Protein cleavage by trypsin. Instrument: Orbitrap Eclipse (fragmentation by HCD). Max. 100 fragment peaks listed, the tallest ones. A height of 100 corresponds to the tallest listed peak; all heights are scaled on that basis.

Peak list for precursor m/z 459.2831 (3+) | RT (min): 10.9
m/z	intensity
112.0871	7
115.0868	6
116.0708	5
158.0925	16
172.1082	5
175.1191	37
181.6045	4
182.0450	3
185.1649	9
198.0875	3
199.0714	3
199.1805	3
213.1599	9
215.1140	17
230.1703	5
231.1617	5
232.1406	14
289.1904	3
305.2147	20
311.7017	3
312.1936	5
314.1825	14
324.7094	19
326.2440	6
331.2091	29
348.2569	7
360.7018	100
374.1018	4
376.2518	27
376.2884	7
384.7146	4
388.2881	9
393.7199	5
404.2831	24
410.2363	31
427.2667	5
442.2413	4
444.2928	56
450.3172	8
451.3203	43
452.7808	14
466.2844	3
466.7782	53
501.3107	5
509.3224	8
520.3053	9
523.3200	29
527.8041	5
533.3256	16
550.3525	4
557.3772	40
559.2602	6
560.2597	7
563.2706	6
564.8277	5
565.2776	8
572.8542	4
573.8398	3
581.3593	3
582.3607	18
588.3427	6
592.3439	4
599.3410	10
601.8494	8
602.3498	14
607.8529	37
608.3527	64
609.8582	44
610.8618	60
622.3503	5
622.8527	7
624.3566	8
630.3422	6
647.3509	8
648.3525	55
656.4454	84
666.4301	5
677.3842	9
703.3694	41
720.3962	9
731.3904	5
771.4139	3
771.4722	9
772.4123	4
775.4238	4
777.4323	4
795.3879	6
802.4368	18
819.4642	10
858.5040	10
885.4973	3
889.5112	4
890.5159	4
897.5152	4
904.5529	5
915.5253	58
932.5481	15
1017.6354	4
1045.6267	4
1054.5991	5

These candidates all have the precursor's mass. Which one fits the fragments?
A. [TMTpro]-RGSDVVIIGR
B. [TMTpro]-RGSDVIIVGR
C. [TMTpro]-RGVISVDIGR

B, sequence [TMTpro]-RGSDVIIVGR. How many b and y ions match? 13 for A, 19 for B and 6 for C.

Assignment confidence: confident, 99%
Peak annotations: 360.7018 b4^2, 656.4454 y6, 915.5253 y9, 444.2928 y4, 466.7782 b6^2, 703.3694 b4-17, 557.3772 y5, 175.1191 y1, 410.2363 b5^2, 523.3200 b7^2, 331.2091 y3, 305.2147 cleaved tag, 802.4368 b5-17, 215.1140 y2-17, 158.0925 y1-17, 932.5481 b6, 232.1406 y2, 314.1825 y3-17, 858.5040 y8, 819.4642 b5, 213.1599 internal VI, 771.4722 y7, 720.3962 b4, 185.1649 internal VI-28, 112.0871 imm(R-17), 588.3427 b3-17, 326.2440 internal VII, 231.1617 b1^2, 904.5529 a6, 501.3107 b2-17, 427.2667 y4-17, 572.8542 b8^2, 897.5152 y9-18, 1045.6267 b7, 1017.6354 a7